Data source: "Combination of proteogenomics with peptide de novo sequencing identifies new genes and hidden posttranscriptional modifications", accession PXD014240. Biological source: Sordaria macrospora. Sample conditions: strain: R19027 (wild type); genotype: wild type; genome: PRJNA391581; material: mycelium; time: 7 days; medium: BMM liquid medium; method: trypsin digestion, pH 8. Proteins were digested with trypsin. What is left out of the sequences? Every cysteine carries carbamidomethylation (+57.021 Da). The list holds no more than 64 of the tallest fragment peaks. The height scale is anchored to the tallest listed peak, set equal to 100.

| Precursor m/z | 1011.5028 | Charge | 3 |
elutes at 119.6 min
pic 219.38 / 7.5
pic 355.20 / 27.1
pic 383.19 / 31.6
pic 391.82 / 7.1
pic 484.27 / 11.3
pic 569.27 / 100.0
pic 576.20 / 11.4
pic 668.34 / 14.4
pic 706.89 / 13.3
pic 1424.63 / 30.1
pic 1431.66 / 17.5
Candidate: [-17.0265]-QGTIWVPTLATVESAAPQFM[+15.9949]EDCLAAVK - 60%
Neutral mass: 3031.487 Da
Fragment annotation:
y12	1424.63
b4	383.19
b5	569.27
b6	668.34
a4	355.20